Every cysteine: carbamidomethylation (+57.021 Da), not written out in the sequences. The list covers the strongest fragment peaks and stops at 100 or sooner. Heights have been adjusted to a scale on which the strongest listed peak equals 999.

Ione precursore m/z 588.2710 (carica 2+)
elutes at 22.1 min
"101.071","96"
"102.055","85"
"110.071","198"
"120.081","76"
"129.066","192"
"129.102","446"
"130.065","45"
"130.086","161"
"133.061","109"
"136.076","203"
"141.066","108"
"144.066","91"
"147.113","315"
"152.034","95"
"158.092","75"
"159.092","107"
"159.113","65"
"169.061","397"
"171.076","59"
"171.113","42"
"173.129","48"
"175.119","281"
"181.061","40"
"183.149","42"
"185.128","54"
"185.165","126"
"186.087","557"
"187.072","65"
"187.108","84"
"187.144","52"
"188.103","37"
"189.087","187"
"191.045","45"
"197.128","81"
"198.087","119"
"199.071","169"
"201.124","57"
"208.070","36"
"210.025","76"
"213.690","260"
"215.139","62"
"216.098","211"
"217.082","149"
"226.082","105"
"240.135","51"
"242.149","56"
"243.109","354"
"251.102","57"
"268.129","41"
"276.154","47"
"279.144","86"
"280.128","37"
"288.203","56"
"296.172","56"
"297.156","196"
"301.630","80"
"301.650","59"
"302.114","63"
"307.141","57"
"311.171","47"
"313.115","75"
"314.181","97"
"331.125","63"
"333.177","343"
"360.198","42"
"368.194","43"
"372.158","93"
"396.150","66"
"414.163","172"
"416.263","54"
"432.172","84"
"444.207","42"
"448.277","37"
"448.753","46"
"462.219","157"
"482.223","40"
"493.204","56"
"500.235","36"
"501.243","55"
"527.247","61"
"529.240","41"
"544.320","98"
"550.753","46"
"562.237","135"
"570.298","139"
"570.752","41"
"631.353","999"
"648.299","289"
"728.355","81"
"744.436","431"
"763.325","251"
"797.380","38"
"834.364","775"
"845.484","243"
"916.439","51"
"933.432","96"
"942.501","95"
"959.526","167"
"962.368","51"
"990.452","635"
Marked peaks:
101.07 → immonium Q
102.06 → immonium E
129.10 → y(1)-H2O
130.09 → y(1)-NH3
147.11 → y(1)
158.09 → a(2)
159.09 → immonium W
169.06 → b(2)-NH3
186.09 → b(2)
226.08 → b(3)-NH3
243.11 → b(3)
276.15 → y(2)
333.18 → y(3)
444.21 → y(4)-H2O
462.22 → y(4)
550.75 → y(10)-H2O 2+
648.30 → y(5)
763.33 → y(6)
834.36 → y(7)
933.43 → y(8)
990.45 → y(9)
Proposed peptides:
1) GQGVADWEGEK (99%)
Modified residues: none
Intensity explained: 39%
Bond coverage: 9 of 10
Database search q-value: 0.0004
Precursor neutral mass: 1174.527 Da

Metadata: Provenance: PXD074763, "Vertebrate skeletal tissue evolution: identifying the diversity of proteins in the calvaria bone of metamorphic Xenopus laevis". Sample origin: Xenopus laevis. Recorded for this sample: material: calvaria bone (frontoparietal); time: stage NF60 (metamorphic tadpole). Enzyme: trypsin. How were the spectra acquired? On Q Exactive HF-X, using HCD.